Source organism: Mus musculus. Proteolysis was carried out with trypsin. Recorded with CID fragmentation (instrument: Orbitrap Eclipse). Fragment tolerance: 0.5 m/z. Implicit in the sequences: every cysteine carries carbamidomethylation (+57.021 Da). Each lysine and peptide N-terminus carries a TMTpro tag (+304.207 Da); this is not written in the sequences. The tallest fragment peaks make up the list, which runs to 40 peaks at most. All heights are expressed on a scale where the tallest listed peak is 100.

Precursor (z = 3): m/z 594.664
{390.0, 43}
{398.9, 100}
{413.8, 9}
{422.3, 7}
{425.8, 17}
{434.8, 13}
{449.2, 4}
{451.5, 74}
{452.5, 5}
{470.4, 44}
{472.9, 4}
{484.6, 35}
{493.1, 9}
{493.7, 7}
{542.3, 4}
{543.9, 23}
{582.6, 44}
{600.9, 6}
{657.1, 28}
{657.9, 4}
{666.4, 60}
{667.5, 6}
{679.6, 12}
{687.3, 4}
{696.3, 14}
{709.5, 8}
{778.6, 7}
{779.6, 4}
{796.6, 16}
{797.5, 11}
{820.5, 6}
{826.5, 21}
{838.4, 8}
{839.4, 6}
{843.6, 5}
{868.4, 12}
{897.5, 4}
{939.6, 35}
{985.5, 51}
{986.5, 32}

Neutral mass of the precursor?
Subtract 1.00728 from the m/z and multiply the result by 3: 1780.970 Da.

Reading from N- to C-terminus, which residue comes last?
Lysine, symbol K.

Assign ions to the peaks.
451.5  y1+
582.6  y2+
696.3  y3+
843.6  y4+
422.3  y4++
868.4  b5+
434.8  b5++
939.6  b6+
470.4  b6++
543.9  b7++
600.9  b8++
666.4  b9++
679.6  y3-NH3+
826.5  y4-NH3+
425.8  b5-H2O++
452.5  y1+ iso1

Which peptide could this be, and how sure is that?
  ALESYAFNMK	very strong, 99%

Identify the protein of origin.
Heat shock 70 kDa protein 1-like (Hspa1l, P16627), residues 543 to 552 (other genes whose proteins hold it: 9).

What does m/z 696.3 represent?
Assignment for m/z 696.3: y3+, i.e. the last 3 residues (NMK), charge 1+.